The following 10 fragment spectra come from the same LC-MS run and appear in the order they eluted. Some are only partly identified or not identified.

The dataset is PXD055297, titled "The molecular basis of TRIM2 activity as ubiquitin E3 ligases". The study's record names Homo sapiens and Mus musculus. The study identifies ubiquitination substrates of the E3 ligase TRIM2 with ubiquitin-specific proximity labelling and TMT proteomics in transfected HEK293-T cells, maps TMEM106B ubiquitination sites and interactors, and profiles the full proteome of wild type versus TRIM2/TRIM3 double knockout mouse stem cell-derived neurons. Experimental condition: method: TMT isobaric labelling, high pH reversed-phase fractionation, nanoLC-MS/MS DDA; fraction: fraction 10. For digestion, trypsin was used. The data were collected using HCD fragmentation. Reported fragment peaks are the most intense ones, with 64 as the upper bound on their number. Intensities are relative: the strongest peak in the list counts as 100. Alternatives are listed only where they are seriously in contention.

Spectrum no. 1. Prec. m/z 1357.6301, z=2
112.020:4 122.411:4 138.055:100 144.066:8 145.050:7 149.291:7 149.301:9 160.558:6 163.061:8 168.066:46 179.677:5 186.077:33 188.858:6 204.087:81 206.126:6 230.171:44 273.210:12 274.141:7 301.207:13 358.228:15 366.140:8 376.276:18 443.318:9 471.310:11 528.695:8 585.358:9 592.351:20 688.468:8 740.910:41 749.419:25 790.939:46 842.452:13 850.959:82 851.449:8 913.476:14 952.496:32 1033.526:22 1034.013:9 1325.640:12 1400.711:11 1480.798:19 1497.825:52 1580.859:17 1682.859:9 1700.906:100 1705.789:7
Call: [+229.1629]-AGIN[+1216.4229]ASYSEK[+229.1629]
Assignment confidence: 90%
Modifications: a TMT 6/10/11-plex tag on the N-terminus, an N-glycan of composition HexNAc2Hex5 on N4 and a TMT 6/10/11-plex tag on K10 | Source protein: Cation-independent mannose-6-phosphate receptor (Igf2r, Q07113) | Position in protein: 1529-1538 | Order not fixed by the main ion series: S6-Y7, S8-E9
Annotation:
376.276,y1
592.351,y3
842.452,y5
913.476,y6
301.207,b1
358.228,b2
471.310,b3
585.358,b4
273.210,a1
443.318,a3
138.055,HexNAc fragment
144.066,HexNAc fragment
168.066,HexNAc-2H2O
186.077,HexNAc-H2O
204.087,HexNAc
366.140,HexHexNAc
749.419,Y0^2
850.959,Y1^2
952.496,Y2^2
1033.526,Y3^2
1497.825,Y0
1700.906,Y1
230.171,whole tag

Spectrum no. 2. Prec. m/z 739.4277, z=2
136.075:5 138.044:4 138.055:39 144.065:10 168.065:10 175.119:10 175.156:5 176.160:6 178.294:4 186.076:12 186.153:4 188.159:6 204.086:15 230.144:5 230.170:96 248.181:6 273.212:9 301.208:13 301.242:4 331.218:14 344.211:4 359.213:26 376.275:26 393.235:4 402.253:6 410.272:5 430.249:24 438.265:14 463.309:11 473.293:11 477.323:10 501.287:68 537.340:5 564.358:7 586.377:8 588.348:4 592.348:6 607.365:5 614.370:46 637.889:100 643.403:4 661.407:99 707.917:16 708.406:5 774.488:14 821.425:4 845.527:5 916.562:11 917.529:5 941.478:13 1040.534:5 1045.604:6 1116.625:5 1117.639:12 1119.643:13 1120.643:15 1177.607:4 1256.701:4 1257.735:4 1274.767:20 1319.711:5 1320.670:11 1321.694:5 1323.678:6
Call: [+229.1629]-EAALPSTK[+229.1629] and O-linked sugar of composition HexNAc1 (+203.079 Da), position not fixed by the fragments
Assignment confidence: 90%
Annotation:
376.275,y1
477.323,y2
564.358,y3
661.407,y4
774.488,y5
845.527,y6
916.562,y7
359.213,b1
430.249,b2
501.287,b3
614.370,b4
331.218,a1
402.253,a2
473.293,a3
586.377,a4
138.055,HexNAc fragment
144.065,HexNAc fragment
168.065,HexNAc-2H2O
186.076,HexNAc-H2O
204.086,HexNAc
637.889,Y0^2
1274.767,Y0
230.170,whole tag

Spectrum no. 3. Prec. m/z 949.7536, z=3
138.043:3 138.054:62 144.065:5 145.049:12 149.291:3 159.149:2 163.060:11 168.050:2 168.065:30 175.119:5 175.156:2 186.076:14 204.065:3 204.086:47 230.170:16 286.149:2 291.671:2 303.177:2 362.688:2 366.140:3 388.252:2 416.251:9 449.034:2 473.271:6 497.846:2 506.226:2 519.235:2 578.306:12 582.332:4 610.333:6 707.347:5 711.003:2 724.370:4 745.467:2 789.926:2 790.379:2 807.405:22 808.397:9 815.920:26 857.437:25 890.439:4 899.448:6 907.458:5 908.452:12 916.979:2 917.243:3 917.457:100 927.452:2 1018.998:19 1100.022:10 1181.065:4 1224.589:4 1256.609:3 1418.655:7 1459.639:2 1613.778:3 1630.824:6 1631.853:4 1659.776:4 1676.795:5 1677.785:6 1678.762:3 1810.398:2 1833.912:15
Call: [+229.1629]-WGHN[+1216.4229]VTEFQQR
Assignment confidence: 90%
Modifications: a TMT 6/10/11-plex tag on the N-terminus and an N-glycan of composition HexNAc2Hex5 on N4 | Source protein: ERO1-like protein alpha (Ero1a, Q8R180) | Position in protein: 273-283 | Order not fixed by the main ion series: F8-Q9
Annotation:
175.119,y1
303.177,y2
578.306,y4
707.347,y5
808.397,y6
907.458,y7
416.251,b1
473.271,b2
610.333,b3
724.370,b4
362.688,b4^2
286.149,y2-17
790.379,y6-18
890.439,y7-17
388.252,a1
582.332,a3
138.054,HexNAc fragment
144.065,HexNAc fragment
168.065,HexNAc-2H2O
186.076,HexNAc-H2O
204.086,HexNAc
366.140,HexHexNAc
815.920,Y0^2
917.457,Y1^2
1018.998,Y2^2
1100.022,Y3^2
1181.065,Y4^2
1630.824,Y0
1833.912,Y1
506.226,int(TEFQ)
230.170,whole tag

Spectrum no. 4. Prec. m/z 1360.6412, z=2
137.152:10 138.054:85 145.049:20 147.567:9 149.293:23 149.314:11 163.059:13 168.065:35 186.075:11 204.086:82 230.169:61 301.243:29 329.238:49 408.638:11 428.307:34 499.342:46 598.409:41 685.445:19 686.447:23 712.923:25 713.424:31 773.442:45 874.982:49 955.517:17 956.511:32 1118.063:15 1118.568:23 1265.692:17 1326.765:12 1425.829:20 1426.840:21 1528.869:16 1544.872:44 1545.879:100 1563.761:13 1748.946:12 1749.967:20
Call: [+229.1629]-VVAVSPAN[+1378.4757]ISR
Assignment confidence: 90%
Modifications: a TMT 6/10/11-plex tag on the N-terminus and an N-glycan of composition HexNAc2Hex6 on N8 | Source protein: Plexin-B1 (Plxnb1, Q8CJH3) | Position in protein: 536-546 | Order not fixed by the main ion series: P6-R11
Annotation:
329.238,b1
428.307,b2
499.342,b3
598.409,b4
685.445,b5
301.243,a1
138.054,HexNAc fragment
168.065,HexNAc-2H2O
186.075,HexNAc-H2O
204.086,HexNAc
955.517,Y3^2
1544.872,Y1
230.169,whole tag

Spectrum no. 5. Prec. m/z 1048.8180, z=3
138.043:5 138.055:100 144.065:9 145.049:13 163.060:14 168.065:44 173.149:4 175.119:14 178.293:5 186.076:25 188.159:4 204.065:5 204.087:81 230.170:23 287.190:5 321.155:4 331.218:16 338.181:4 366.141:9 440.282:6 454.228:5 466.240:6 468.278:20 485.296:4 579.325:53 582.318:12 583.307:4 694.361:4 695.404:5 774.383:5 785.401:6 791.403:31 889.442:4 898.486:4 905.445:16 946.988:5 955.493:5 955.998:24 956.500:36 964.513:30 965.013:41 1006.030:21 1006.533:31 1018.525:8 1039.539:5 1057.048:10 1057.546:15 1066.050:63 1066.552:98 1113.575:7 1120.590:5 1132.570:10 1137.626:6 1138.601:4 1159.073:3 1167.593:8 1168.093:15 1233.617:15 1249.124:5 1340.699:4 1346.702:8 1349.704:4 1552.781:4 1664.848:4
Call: [+229.1629]-THN[+1216.4229]LTNLNPDLQYR
Assignment confidence: 90%
Modifications: a TMT 6/10/11-plex tag on the N-terminus and an N-glycan of composition HexNAc2Hex5 on N3 | Source protein: Neural cell adhesion molecule L1 (L1cam, P11627) | Position in protein: 976-989 | Order not fixed by the main ion series: P9-D10
Annotation:
175.119,y1
338.181,y2
466.240,y3
579.325,y4
791.403,y6
905.445,y7
1018.525,y8
1132.570,y9
1233.617,y10
1346.702,y11
331.218,b1
468.278,b2
582.318,b3
695.404,b4
1137.626,b8
1349.704,b10
321.155,y2-17
774.383,y6-17
1120.590,b8-17
440.282,a2
138.055,HexNAc fragment
144.065,HexNAc fragment
168.065,HexNAc-2H2O
186.076,HexNAc-H2O
204.087,HexNAc
366.141,HexHexNAc
964.513,Y0^2
1066.050,Y1^2
1167.593,Y2^2
454.228,int(PDLQ)
230.170,whole tag
965.013,Y0^2 13C
1066.552,Y1^2 13C
1168.093,Y2^2 13C

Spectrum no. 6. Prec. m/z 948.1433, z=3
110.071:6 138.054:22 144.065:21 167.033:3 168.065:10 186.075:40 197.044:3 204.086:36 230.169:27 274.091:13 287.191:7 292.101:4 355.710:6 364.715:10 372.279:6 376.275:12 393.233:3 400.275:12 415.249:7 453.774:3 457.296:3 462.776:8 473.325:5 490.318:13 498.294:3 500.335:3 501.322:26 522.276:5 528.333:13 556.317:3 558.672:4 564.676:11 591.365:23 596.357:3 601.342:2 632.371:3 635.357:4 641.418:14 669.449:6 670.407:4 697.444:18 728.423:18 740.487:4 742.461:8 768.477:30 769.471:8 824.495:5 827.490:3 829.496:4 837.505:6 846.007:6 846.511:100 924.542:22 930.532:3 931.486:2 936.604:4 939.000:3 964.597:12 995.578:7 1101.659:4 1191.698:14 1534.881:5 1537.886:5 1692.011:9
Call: [+229.1629]-GLTPVAPVHTNK[+229.1629] with O-linked sugar of composition HexNAc2Hex1NeuAc2 (+1150.402 Da); the site is not settled
Assignment confidence: 90%
Annotation:
376.275,y1
490.318,y2
591.365,y3
728.423,y4
364.715,y4^2
827.490,y5
924.542,y6
462.776,y6^2
995.578,y7
498.294,y7^2
1191.698,y9
596.357,y9^2
287.191,b1
400.275,b2
501.322,b3
697.444,b5
768.477,b6
964.597,b8
1101.659,b9
355.710,y4-18^2
453.774,y6-18^2
372.279,a2
473.325,a3
669.449,a5
740.487,a6
936.604,a8
138.054,HexNAc fragment
144.065,HexNAc fragment
168.065,HexNAc-2H2O
186.075,HexNAc-H2O
204.086,HexNAc
274.091,NeuAc-H2O
292.101,NeuAc
564.676,Y0^3
632.371,Y1^3
846.511,Y0^2
1692.011,Y0
601.342,int(PVAPVH)
110.071,imm. H
230.169,whole tag

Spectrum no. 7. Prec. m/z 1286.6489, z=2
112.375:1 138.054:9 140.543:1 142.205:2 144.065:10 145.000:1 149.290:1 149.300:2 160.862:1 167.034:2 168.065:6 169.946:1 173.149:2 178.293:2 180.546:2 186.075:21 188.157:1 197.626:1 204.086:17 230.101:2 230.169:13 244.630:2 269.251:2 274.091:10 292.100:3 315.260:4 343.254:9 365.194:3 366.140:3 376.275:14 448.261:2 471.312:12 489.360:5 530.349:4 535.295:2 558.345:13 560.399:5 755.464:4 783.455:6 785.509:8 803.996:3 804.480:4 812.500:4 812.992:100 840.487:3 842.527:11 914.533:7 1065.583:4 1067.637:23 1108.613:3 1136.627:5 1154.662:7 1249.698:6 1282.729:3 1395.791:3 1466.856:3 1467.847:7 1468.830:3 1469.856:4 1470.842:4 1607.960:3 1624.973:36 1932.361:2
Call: [+229.1629]-LQS[+947.3230]PQGPQALK[+229.1629]
Assignment confidence: 90%
Modifications: a TMT 6/10/11-plex tag on the N-terminus, O-linked sugar of composition HexNAc1Hex1NeuAc2 on S3 and a TMT 6/10/11-plex tag on K11 | Source protein: Sulfhydryl oxidase 2 (Qsox2, Q3TMX7) | Position in protein: 627-637 | Order not fixed by the main ion series: P4-Q5, P7-Q8
Annotation:
376.275,y1
489.360,y2
560.399,y3
785.509,y5
842.527,y6
1067.637,y8
1154.662,y9
1282.729,y10
343.254,b1
471.312,b2
558.345,b3
783.455,b5
840.487,b6
1065.583,b8
1136.627,b9
1249.698,b10
315.260,a1
530.349,a3
755.464,a5
138.054,HexNAc fragment
144.065,HexNAc fragment
168.065,HexNAc-2H2O
186.075,HexNAc-H2O
204.086,HexNAc
274.091,NeuAc-H2O
292.100,NeuAc
366.140,HexHexNAc
812.992,Y0^2
914.533,Y1^2
1624.973,Y0
230.169,whole tag

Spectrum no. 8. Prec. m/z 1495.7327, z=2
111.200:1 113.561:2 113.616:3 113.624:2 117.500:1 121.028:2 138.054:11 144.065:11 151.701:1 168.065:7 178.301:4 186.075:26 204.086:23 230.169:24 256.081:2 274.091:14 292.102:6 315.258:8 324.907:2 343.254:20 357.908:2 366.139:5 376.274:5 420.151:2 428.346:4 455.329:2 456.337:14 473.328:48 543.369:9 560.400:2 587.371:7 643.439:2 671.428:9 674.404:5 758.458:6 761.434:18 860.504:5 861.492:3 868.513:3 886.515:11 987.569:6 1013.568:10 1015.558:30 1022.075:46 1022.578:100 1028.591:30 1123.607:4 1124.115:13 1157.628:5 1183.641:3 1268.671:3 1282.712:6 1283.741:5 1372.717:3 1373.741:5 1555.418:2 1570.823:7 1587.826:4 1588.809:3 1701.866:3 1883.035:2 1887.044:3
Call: [+229.1629]-ILSQSQEPAVSSNPK[+229.1629], carrying O-linked sugar of composition HexNAc1Hex1NeuAc2 (+947.323 Da) at an undetermined site
Assignment confidence: 90%
Annotation:
376.274,y1
473.328,y2
587.371,y3
674.404,y4
761.434,y5
860.504,y6
1028.591,y8
1157.628,y9
1372.717,y11
1587.826,y13
343.254,b1
456.337,b2
543.369,b3
671.428,b4
758.458,b5
886.515,b6
1015.558,b7
1183.641,b9
1282.712,b10
1570.823,b13
1268.671,y10-17
868.513,b6-18
315.258,a1
428.346,a2
987.569,a7
138.054,HexNAc fragment
144.065,HexNAc fragment
168.065,HexNAc-2H2O
186.075,HexNAc-H2O
204.086,HexNAc
274.091,NeuAc-H2O
292.102,NeuAc
366.139,HexHexNAc
1022.075,Y0^2
1123.607,Y1^2
230.169,whole tag
1022.578,Y0^2 13C

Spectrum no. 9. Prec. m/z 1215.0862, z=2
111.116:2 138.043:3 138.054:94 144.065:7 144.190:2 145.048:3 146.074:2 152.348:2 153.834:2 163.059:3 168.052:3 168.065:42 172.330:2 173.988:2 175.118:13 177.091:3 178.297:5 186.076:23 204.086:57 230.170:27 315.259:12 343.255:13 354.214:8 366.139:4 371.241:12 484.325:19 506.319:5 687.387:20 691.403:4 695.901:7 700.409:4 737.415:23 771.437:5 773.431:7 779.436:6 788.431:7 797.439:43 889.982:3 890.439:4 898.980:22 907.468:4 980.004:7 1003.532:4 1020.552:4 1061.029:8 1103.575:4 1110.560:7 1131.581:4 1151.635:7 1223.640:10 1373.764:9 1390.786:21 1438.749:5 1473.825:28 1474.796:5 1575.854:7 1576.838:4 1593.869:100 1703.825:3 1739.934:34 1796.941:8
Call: [+229.1629]-IYN[+1038.3751]ASELPVR
Assignment confidence: 90%
Modifications: a TMT 6/10/11-plex tag on the N-terminus and an N-glycan of composition HexNAc2Hex3Fuc1 on N3 | Source protein: GPI-anchor transamidase component PIGS (Pigs, Q6PD26) | Position in protein: 368-377 | Order not fixed by the main ion series: S5-E6, P8-V9
Annotation:
175.118,y1
371.241,y3
484.325,y4
700.409,y6
771.437,y7
343.255,b1
506.319,b2
691.403,b4
907.468,b6
1020.552,b7
354.214,y3-17
890.439,b6-17
1003.532,b7-17
315.259,a1
138.054,HexNAc fragment
144.065,HexNAc fragment
168.065,HexNAc-2H2O
186.076,HexNAc-H2O
204.086,HexNAc
366.139,HexHexNAc
695.901,Y0^2
797.439,Y1^2
898.980,Y2^2
980.004,Y3^2
1061.029,Y4^2
1390.786,Y0
1593.869,Y1
1739.934,Y1+Fuc
1796.941,Y2
230.170,whole tag

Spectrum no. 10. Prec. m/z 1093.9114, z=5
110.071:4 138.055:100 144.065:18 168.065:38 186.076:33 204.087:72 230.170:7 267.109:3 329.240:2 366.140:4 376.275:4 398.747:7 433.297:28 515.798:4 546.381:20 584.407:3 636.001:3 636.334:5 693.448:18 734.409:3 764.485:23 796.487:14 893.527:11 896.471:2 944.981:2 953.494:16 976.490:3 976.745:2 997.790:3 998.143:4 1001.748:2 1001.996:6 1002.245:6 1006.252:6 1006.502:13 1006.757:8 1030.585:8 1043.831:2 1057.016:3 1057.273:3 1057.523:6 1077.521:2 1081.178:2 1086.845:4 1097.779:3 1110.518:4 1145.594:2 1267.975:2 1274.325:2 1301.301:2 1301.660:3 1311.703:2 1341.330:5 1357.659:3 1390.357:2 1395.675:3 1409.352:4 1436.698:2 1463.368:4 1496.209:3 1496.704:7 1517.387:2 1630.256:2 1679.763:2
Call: unidentified